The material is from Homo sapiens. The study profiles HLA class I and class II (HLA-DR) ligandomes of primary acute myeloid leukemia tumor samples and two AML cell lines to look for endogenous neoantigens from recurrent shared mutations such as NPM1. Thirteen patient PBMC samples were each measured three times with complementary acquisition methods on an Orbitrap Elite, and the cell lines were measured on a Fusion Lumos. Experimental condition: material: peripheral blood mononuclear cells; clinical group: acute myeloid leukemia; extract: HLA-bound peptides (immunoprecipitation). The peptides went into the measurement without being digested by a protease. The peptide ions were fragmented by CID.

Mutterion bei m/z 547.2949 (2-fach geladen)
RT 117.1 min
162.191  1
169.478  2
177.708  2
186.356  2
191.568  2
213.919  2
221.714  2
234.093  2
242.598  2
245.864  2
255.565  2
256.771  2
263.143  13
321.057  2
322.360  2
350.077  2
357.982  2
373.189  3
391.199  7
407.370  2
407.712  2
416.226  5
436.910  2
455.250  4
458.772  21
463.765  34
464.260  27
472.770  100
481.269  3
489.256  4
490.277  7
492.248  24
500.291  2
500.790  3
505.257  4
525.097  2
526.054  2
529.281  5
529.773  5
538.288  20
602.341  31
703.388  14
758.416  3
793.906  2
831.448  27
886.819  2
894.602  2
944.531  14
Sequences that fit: {"GRQFLTQLM": "99%"}
Theoretical neutral mass: 1092.5750 Da | Share of listed intensity explained: 77% | Backbone bonds with an ion: 5 of 8 | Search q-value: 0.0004 | Protein match: Splicing factor 3A subunit 1 (SF3A1, Q15459) | Protein positions: 178-186 | Neutral mass: 1092.575 Da | Residues the ladder does not order: G1-F4
Peak annotations: 263.143 (y2); 373.189 (y3-H2O); 391.199 (y3); 407.712 (b7-NH3^2); 416.226 (b7^2); 463.765 (b8-H2O^2); 464.260 (b8-NH3^2); 472.770 (b8^2); 489.256 (b4); 492.248 (y4); 538.288 (parent-H2O^2); 602.341 (b5); 703.388 (b6); 831.448 (b7); 944.531 (b8)